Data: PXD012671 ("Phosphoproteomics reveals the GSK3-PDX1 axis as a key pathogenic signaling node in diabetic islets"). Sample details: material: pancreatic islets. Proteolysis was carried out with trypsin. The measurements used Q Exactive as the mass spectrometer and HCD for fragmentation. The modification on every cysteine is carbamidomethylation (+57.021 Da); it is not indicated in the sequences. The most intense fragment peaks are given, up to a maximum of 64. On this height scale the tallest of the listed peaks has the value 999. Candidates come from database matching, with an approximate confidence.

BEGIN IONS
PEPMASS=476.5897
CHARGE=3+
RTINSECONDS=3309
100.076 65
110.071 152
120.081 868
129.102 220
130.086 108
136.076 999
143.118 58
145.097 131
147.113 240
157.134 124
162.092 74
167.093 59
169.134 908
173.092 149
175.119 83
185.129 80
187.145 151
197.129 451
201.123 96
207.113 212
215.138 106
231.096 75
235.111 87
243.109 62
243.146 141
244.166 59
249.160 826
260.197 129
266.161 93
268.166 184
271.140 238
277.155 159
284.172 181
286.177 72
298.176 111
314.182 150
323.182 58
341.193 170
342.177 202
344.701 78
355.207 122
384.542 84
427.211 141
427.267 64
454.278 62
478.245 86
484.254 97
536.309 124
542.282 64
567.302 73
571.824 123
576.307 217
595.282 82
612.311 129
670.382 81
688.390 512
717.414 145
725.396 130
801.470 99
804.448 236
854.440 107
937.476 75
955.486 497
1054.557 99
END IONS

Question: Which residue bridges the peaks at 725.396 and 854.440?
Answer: Measured gap 129.044 versus residue mass 129.043: a match to glutamate (E).

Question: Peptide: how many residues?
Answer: Peptide length = 12 residues.

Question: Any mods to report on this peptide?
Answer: Nope.

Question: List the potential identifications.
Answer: IYPVTEIQEAHK
Confidence: very strong

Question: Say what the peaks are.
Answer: 110.07 immonium H, 129.10 y_1-H2O, 130.09 y_1-NH3, 136.08 immonium Y, 147.11 y_1, 249.16 a_2, 266.16 y_2-H2O, 277.16 b_2, 284.17 y_2, 298.18 internal PVT, 355.21 y_3, 384.54 y_10³⁺, 478.25 y_8²⁺, 484.25 y_4, 567.30 y_10-H2O²⁺, 576.31 y_10²⁺, 595.28 y_5-NH3, 612.31 y_5, 725.40 y_6, 854.44 y_7, 937.48 y_8-H2O, 955.49 y_8, 1054.56 y_9